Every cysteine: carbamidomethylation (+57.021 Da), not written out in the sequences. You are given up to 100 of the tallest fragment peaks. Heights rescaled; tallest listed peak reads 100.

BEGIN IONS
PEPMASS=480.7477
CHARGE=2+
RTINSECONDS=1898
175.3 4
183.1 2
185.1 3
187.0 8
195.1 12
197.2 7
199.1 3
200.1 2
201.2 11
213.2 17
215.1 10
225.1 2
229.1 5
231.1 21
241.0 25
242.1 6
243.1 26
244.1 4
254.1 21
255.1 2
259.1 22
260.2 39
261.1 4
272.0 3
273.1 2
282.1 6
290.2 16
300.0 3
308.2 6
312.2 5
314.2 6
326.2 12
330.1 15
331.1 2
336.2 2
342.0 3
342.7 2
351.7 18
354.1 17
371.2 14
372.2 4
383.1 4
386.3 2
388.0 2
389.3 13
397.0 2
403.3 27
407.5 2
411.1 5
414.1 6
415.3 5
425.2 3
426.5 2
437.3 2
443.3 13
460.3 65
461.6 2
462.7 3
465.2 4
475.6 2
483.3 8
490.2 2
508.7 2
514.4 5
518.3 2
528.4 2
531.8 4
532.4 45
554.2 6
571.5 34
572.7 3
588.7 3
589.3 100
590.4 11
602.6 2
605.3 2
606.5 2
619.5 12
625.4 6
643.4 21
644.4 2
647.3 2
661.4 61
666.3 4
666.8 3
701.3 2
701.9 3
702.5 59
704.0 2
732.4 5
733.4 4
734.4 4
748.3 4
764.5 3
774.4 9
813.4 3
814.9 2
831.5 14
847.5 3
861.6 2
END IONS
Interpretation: EEIEAEIK - 0.98
Error: -0.3 ppm
Intensity explained: 46%
Bonds covered: 6 of 7
Species: Mus musculus
Order not fixed by the main ion series: I7-K8
Peak annotations: a2 = 231.1, b2-H2O = 241.0, y2-NH3 = 243.1, b2 = 259.1, y2 = 260.2, y6++ = 351.7, b3-H2O = 354.1, y3-H2O = 371.2, y3 = 389.3, y4-NH3 = 443.3, y4 = 460.3, b5-H2O = 554.2, y5 = 589.3, y5 isotope = 590.4, b6 = 701.3, y6 = 702.5, y7-H2O = 813.4, y7 = 831.5

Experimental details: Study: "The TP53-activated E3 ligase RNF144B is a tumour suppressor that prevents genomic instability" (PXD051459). Source species: Mus musculus. Conditions of this sample: material: oncogene-expressing (E1A, HRas G12V) mouse embryonic fibroblasts; genotype: control shRNA (Renilla); medium: DMEM with 10% FBS. The proteins underwent trypsin digestion. The mass spectrometer used was Orbitrap Eclipse, with HCD as the fragmentation method. MS2 resolution: low (0.5 m/z tolerance).